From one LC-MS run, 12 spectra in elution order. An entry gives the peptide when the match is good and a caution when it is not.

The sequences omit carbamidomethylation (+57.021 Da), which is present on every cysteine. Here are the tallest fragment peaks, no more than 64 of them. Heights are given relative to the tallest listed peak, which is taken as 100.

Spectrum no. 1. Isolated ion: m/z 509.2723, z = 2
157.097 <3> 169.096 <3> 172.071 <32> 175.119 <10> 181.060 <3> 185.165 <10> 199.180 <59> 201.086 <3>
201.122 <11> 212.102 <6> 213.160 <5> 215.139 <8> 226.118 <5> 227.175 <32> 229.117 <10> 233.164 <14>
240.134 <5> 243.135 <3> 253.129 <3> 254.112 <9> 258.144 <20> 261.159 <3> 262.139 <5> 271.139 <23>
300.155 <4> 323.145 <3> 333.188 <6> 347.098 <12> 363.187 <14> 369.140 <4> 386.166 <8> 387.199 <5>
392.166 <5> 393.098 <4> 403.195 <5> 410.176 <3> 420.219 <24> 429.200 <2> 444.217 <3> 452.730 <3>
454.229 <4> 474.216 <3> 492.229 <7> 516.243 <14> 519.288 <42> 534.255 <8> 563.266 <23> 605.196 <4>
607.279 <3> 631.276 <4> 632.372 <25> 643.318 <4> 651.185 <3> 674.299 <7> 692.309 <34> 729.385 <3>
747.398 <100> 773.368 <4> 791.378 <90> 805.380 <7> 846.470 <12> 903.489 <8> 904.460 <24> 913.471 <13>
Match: NGVDIVSGTR (very strong, 99%)
Explained intensity: 38%
Precursor neutral mass: 1016.530 Da
Matched peaks: [(172.07, "b2"), (175.12, "y1"), (253.13, "b3-H2O"), (254.11, "b3-NH3"), (271.14, "b3"), (333.19, "y3"), (369.14, "b4-NH3"), (386.17, "b4"), (403.20, "y4-NH3"), (420.22, "y4"), (519.29, "y5"), (632.37, "y6"), (729.39, "y7-H2O"), (747.40, "y7"), (846.47, "y8"), (903.49, "y9")]

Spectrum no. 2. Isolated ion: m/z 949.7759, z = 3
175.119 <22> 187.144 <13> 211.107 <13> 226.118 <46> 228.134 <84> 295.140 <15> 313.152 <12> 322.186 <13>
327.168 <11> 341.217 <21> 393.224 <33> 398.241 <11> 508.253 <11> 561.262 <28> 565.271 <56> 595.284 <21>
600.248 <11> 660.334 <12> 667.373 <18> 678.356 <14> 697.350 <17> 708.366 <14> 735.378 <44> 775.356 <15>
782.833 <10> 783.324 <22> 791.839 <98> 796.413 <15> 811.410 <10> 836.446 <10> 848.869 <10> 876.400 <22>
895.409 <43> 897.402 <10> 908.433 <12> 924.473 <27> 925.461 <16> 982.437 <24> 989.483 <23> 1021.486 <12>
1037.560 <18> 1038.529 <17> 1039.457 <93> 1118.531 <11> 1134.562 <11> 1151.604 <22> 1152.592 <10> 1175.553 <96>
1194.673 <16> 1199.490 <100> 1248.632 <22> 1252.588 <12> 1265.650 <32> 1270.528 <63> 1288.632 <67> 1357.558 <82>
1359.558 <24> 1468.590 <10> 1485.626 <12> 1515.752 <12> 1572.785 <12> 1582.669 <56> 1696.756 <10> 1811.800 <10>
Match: VQLGPTAEQLNNPQSACGSCGLGDAFR (very strong, 99%)
Explained intensity: 69%
Precursor neutral mass: 2846.306 Da
Matched peaks: [(175.12, "y1"), (211.11, "b2-NH3"), (226.12, "PQ internal"), (228.13, "b2"), (295.14, "PQS-H2O internal"), (313.15, "PQS internal"), (322.19, "y2"), (327.17, "GPTA internal"), (341.22, "b3"), (393.22, "y3"), (398.24, "b4"), (508.25, "y4"), (565.27, "y5"), (600.25, "y11++"), (667.37, "b7"), (678.36, "y6"), (735.38, "y7"), (782.83, "y15-H2O++"), (783.32, "y15-NH3++"), (791.84, "y15++"), (796.41, "b8"), (848.87, "y16++"), (895.41, "y8"), (924.47, "b9"), (982.44, "y9"), (1037.56, "b10"), (1039.46, "y10"), (1151.60, "b11"), (1199.49, "y11"), (1248.63, "b12-NH3"), (1265.65, "b12"), (1270.53, "y12"), (1357.56, "y13"), (1468.59, "y14-NH3"), (1485.63, "y14"), (1582.67, "y15")]

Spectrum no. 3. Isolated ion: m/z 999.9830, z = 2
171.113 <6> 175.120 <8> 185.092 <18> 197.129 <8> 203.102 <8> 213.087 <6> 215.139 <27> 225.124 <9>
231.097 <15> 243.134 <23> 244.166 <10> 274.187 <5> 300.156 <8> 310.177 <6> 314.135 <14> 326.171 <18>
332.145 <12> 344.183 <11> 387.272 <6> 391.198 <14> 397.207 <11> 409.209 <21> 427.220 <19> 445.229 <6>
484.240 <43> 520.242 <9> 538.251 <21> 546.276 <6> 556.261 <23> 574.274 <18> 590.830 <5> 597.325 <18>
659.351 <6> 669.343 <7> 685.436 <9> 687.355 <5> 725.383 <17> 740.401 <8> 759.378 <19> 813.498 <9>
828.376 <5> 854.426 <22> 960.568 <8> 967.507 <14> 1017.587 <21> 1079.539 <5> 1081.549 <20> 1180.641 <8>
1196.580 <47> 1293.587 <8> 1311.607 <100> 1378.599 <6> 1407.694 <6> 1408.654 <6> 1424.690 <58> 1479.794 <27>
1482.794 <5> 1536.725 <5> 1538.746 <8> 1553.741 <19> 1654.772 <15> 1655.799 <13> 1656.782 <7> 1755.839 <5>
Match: unknown
Precursor neutral mass: 1997.951 Da

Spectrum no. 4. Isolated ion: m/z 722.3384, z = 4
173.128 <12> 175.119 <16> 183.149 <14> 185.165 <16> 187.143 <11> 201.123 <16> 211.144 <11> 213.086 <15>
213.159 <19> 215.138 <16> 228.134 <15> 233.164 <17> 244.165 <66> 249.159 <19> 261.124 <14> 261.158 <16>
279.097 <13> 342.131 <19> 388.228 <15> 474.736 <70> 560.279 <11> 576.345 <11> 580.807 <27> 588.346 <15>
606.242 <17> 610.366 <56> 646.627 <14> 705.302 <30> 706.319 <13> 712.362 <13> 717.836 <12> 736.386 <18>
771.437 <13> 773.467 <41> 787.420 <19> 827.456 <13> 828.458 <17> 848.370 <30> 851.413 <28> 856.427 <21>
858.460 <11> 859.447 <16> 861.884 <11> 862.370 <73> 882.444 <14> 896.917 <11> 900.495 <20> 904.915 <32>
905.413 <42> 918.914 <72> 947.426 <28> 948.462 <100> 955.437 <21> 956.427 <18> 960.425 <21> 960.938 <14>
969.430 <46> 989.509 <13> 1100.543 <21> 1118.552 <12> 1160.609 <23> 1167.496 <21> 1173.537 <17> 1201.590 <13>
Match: no reliable match
Precursor neutral mass: 2885.324 Da

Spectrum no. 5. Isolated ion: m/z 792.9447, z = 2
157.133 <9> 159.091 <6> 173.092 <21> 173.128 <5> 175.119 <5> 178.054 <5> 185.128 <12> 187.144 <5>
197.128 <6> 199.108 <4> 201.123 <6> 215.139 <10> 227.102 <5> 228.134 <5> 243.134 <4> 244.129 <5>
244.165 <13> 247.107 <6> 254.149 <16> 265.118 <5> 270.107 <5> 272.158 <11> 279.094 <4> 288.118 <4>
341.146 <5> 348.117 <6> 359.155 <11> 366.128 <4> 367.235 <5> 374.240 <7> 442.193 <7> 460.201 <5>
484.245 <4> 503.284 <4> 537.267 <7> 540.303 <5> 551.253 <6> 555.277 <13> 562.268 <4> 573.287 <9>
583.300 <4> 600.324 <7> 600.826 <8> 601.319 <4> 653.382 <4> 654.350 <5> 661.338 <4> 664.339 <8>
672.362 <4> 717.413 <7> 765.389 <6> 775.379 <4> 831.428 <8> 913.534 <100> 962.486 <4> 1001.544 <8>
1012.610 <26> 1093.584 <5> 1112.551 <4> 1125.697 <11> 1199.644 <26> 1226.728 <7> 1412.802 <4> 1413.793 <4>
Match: not identified
Precursor neutral mass: 1583.875 Da
Part of the spectrum fits: ALSLPTGLGIVCASPK (2+), giving b2 185.13, y2 244.17, b3 272.16, y5 562.27, y6 661.34, y10 1001.54, y12 1199.64

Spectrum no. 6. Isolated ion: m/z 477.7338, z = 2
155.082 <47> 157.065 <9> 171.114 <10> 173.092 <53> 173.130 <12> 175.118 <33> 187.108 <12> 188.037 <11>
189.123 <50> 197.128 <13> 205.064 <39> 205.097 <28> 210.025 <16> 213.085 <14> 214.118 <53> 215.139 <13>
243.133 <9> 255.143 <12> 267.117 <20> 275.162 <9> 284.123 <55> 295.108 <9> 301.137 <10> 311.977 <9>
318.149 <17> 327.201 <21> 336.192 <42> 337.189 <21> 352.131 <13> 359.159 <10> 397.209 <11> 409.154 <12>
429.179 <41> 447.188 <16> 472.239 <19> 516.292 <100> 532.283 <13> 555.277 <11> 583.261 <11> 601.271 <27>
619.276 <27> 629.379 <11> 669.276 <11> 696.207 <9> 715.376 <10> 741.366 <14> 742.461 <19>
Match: ATELGM[Oxidation]FGL (moderate, 70%) / another sequence or form (very weak, 30%)
Precursor neutral mass: 953.453 Da
Matched peaks: [(155.08, "b2-H2O"), (171.11, "y2-H2O"), (173.09, "b2"), (189.12, "y2"), (284.12, "b3-H2O"), (318.15, "LGM[Oxidation] internal"), (336.19, "y3"), (352.13, "GM[Oxidation]F internal"), (397.21, "b4-H2O"), (409.15, "GM[Oxidation]FG internal"), (447.19, "ELGM[Oxidation] internal"), (472.24, "b5"), (555.28, "b6-CH4SO"), (601.27, "b6-H2O"), (619.28, "b6")]

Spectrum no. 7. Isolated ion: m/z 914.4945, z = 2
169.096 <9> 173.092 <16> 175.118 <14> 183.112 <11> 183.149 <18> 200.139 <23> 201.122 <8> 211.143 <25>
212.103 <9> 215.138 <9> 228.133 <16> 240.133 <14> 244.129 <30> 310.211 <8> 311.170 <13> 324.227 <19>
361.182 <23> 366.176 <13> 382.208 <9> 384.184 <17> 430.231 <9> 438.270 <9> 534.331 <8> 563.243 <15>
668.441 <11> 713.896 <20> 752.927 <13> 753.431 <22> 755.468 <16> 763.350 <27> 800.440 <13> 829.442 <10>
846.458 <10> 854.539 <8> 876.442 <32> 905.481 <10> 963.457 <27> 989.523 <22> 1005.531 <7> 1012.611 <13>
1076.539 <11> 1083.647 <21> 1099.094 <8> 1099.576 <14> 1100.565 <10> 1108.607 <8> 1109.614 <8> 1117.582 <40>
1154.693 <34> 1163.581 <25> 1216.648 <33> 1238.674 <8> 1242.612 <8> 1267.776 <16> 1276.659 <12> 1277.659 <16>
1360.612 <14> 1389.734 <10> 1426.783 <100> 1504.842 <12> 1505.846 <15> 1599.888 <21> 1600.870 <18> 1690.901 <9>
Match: TAAGTPLVQILSLSDGER (very strong, 99%)
Explained intensity: 41%
Precursor neutral mass: 1826.974 Da
Matched peaks: [(173.09, "b2"), (175.12, "y1"), (244.13, "b3"), (310.21, "PLV internal"), (361.18, "y3"), (384.18, "b5-H2O"), (438.27, "PLVQ internal"), (563.24, "y5"), (713.90, "y13++"), (763.35, "y7"), (876.44, "y8"), (905.48, "prec-H2O++"), (989.52, "y9"), (1099.58, "y10-H2O"), (1100.57, "y10-NH3"), (1117.58, "y10"), (1216.65, "y11"), (1426.78, "y13")]

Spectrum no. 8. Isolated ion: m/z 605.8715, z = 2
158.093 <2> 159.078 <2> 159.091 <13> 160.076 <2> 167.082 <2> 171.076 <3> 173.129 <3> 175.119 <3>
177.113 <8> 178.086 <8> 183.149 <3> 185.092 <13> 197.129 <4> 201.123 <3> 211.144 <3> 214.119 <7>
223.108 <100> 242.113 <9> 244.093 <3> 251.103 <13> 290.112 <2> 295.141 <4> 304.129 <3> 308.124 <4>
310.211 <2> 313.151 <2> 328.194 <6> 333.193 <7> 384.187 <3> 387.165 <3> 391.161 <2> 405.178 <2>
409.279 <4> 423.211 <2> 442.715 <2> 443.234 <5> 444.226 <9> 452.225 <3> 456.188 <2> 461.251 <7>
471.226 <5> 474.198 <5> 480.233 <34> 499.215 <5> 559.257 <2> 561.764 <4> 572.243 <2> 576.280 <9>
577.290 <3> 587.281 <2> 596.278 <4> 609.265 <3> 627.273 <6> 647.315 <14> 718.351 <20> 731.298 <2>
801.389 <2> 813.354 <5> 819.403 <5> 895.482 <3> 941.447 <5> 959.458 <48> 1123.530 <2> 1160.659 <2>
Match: unassigned
Precursor neutral mass: 1209.728 Da

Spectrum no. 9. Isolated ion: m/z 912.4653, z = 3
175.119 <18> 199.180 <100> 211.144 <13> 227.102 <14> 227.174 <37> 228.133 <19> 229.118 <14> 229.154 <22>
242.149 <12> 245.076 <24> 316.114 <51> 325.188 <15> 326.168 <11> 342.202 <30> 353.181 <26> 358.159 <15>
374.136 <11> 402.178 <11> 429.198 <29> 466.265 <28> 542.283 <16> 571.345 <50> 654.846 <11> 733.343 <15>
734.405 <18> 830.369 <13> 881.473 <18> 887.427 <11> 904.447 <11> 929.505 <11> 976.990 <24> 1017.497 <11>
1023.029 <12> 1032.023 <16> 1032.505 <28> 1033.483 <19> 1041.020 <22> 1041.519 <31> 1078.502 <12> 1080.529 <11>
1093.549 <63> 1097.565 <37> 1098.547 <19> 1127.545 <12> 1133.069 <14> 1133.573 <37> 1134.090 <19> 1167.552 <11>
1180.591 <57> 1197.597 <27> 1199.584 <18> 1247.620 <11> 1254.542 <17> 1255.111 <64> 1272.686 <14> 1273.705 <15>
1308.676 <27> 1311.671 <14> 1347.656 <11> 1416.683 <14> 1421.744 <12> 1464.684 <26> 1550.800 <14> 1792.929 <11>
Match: unknown
Precursor neutral mass: 2734.374 Da

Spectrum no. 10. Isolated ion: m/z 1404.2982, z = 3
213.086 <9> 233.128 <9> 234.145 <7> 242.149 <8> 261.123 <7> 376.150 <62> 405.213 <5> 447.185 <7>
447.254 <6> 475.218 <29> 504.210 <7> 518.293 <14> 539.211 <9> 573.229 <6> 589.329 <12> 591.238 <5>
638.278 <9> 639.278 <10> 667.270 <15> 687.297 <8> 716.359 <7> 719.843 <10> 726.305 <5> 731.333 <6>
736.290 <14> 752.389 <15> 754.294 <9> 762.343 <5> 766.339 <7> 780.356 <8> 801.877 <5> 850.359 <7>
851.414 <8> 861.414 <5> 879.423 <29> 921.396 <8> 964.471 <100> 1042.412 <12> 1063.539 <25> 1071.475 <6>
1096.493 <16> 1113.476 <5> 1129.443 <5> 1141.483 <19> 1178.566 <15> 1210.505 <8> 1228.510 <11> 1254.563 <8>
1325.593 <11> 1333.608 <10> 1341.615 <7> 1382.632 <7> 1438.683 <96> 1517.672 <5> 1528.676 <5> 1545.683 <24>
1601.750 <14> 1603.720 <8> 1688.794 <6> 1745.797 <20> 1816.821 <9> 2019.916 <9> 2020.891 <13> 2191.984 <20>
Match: not identified
Precursor neutral mass: 4209.873 Da

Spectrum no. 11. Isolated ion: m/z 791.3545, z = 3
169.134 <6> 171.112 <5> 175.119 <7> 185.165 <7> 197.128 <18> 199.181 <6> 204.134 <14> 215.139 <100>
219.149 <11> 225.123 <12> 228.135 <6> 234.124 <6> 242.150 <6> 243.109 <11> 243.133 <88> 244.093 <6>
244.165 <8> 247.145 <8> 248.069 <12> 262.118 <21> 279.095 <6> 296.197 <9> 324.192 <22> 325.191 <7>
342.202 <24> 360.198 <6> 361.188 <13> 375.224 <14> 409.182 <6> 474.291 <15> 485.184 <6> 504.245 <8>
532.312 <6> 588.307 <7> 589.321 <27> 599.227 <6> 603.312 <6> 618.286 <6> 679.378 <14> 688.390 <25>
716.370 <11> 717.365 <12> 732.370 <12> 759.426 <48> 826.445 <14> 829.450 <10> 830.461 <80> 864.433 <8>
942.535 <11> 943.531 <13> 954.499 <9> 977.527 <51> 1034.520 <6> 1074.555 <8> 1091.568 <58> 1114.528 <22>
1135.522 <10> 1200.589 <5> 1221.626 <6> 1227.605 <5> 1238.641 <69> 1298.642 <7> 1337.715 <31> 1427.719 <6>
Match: SCPEEENVEAICQFFNTIGK (strong, 90%)
Explained intensity: 10%
Precursor neutral mass: 2371.042 Da
Matched peaks: [(204.13, "y2"), (248.07, "b2"), (532.31, "y5"), (679.38, "y6"), (826.45, "y7"), (954.50, "y8"), (1114.53, "y9"), (1227.61, "y10"), (1298.64, "y11"), (1427.72, "y12")]
Probably co-isolated: EIVFNFAAVDVLDK (2+), giving b2 243.13, b3 342.20, y3 375.22, y4 474.29, y5 589.32, b5 603.31, y6 688.39, y7 759.43, y8 830.46, y9 977.53, y10 1091.57, y11 1238.64, y12 1337.72

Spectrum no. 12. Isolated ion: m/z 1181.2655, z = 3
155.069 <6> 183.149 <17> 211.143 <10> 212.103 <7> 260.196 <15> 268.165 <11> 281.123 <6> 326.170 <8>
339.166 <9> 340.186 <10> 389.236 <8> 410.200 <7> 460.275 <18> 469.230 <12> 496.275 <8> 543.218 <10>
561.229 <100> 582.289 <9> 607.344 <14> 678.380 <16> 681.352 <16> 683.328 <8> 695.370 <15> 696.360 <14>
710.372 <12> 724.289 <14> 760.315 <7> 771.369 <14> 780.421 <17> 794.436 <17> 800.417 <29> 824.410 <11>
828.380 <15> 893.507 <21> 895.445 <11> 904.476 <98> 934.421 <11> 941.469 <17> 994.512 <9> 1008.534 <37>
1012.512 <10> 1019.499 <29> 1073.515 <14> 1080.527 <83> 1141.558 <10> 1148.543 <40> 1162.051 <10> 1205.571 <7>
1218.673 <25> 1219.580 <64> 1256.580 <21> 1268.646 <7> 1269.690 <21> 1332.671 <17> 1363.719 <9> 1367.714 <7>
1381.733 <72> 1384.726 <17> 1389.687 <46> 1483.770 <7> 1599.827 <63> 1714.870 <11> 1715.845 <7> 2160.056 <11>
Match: unassigned
Precursor neutral mass: 3540.775 Da

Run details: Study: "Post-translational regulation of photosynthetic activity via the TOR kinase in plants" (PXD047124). Organism of origin: Nicotiana benthamiana. Recorded for this sample: material: leaf; treatment: biotin labelling; extract: streptavidin enrichment of biotinylated proteins. Proteins were proteolysed with trypsin. Acquisition: HCD on Q Exactive.